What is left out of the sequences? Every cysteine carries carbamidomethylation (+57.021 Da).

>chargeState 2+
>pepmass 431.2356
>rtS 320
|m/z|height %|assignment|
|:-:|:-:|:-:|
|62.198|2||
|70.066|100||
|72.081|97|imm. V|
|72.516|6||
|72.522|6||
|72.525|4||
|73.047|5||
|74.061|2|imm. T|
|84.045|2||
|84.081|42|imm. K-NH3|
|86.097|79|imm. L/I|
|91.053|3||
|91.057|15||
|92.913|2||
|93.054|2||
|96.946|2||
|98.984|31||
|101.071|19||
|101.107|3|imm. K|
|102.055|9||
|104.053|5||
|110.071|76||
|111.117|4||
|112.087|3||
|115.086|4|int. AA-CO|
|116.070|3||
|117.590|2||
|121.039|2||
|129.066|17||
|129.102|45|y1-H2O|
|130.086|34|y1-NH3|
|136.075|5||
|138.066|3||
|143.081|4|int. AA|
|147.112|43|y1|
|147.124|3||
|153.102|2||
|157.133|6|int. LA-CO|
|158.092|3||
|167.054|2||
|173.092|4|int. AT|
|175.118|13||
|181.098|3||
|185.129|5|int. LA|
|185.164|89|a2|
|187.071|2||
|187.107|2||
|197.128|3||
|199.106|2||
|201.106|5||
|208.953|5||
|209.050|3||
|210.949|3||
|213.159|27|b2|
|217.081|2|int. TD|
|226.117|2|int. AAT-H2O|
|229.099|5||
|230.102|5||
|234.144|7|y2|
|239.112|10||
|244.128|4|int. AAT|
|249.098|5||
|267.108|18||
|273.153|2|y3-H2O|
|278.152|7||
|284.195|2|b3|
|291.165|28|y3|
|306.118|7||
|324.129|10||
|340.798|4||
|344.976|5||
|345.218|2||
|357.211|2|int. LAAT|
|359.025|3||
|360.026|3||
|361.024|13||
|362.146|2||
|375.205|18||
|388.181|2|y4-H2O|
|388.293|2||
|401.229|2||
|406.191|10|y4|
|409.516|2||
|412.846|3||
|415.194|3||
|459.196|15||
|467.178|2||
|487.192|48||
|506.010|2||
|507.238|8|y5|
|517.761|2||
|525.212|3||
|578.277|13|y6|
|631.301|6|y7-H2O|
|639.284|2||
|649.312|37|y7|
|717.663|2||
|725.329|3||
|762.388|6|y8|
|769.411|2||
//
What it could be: {"VLAATDGSK": "99%"}
Monoisotopic mass: 860.4603 Da | Bonds covered: 8 of 8 | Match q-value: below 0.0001 | From protein: Putative Universal stress protein UspA (NITMOv2_3819, A0A0K2GH77) | Protein positions: 3-11 | Neutral mass: 860.457 Da | Order not fixed by the main ion series: none

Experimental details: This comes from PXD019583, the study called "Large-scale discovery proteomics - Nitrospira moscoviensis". Species of origin: Nitrospira moscoviensis. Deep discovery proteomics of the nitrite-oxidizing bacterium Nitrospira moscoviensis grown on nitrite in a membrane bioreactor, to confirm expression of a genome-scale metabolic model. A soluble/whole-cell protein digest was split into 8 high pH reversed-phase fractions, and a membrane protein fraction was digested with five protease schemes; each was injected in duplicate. The sample: run type: fraction series; strain: M-1; genome: NZ_CP011801.1; material: cells; medium: NOB mineral salts medium with nitrite; setting: membrane bioreactor, steady state; extract: soluble protein fraction, high pH reversed-phase fractionated; fraction: high pH fraction 8. Enzymatic digestion was performed using trypsin. Instrument used: Q Exactive.